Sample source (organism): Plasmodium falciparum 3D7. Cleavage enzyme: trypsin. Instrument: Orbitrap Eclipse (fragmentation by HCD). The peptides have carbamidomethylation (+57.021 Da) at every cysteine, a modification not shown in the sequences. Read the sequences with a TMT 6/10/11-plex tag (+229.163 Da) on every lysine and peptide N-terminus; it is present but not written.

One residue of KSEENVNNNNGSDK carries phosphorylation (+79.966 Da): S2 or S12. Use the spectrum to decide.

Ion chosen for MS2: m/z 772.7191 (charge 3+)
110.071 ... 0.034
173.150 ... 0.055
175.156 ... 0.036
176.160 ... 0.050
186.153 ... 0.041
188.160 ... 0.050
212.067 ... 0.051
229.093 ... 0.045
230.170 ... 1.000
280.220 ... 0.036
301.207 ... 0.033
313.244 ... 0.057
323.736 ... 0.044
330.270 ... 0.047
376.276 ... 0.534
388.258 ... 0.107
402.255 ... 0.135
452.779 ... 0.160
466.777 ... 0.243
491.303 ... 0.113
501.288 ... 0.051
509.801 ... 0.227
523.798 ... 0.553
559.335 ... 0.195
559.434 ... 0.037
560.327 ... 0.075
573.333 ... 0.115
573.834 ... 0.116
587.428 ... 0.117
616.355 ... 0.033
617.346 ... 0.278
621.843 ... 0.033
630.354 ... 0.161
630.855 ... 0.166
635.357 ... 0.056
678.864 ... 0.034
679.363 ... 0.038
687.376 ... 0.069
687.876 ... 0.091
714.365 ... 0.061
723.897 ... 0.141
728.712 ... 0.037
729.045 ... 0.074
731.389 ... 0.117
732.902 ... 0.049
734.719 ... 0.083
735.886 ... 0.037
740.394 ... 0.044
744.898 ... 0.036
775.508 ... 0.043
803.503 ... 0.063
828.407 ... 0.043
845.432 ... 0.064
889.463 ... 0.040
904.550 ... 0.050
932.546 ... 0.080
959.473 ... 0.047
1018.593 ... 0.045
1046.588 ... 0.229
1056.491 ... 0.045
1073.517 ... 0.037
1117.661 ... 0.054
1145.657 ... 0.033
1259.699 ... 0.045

The modified site is S12, giving KSEENVNNNNGS[Phospho]DK. S12 accounts for b4++ at 466.777, b5++ at 523.798 and b5+ at 1046.588, which S2 cannot do.

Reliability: 99%
Peak identities: {"229.09": "int(NN)", "230.17": "tag ion", "376.28": "y1+", "402.26": "b3++", "466.78": "b4++", "491.30": "y2+", "523.80": "b5++", "559.43": "a1+", "560.33": "y3-H3PO4+", "573.33": "b6++", "573.83": "b6++ M+1", "587.43": "b1+", "617.35": "y4-H3PO4+", "621.84": "b7-NH3++", "630.35": "b7++", "630.86": "b7++ M+1", "678.86": "b8-NH3++", "679.36": "b8-NH3++ M+1", "687.38": "b8++", "687.88": "b8++ M+1", "731.39": "y5-H3PO4+", "735.89": "b9-NH3++", "775.51": "a3+", "803.50": "b3+", "845.43": "y6-H3PO4+", "904.55": "a4+", "932.55": "b4+", "959.47": "y7-H3PO4+", "1018.59": "a5+", "1046.59": "b5+", "1073.52": "y8-H3PO4+", "1117.66": "a6+", "1145.66": "b6+", "1259.70": "b7+"}